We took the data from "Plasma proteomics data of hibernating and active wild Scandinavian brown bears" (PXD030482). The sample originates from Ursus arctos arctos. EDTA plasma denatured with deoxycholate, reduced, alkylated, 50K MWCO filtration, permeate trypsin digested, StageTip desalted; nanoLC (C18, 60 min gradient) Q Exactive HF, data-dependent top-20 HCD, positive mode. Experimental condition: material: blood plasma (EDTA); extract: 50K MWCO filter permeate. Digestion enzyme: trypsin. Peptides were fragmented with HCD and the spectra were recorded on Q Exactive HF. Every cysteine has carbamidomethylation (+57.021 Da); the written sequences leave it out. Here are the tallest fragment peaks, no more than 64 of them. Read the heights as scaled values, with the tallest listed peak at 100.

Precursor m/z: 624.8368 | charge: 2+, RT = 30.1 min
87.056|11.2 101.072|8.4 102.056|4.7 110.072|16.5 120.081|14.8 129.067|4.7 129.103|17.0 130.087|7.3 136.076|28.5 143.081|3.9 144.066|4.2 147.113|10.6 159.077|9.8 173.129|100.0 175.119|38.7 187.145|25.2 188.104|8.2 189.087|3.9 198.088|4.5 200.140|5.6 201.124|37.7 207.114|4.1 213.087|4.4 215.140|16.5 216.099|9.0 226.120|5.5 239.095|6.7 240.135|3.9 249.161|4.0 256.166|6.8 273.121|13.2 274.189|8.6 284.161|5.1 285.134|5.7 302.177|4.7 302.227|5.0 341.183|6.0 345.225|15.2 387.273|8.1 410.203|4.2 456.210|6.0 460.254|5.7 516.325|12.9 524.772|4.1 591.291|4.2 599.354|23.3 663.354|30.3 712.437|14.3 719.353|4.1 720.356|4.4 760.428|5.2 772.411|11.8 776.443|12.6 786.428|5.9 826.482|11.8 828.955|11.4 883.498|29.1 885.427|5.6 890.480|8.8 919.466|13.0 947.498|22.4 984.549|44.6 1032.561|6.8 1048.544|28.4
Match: SLTGNIM[Oxidation]EIVR [near certain, 99%]
Elemental formula: C52H93N15O18S
Theoretical neutral mass: 1247.6544 Da
Share of listed intensity explained: 57%
Backbone bonds with an ion: 8 of 10
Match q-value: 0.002
Observed mass: 1247.659 Da
Peptide ends: one end was not made by the enzyme
Order not fixed by the main ion series: S1-L2, M7-E8
Labelled peaks: 175.12 y1, 274.19 y2, 387.27 y3, 663.35 y5, 776.44 y6, 890.48 y7, 947.50 y8, 1048.54 y9, 524.77 y9^2, 201.12 b2, 599.35 y5-CH4SO, 712.44 y6-CH4SO, 826.48 y7-CH4SO, 883.50 y8-CH4SO, 984.55 y9-CH4SO, 284.16 b3-H2O, 341.18 b4-H2O, 456.21 b5-NH3, 173.13 a2, 273.12 internal TGN, 87.06 imm. N, 102.06 imm. E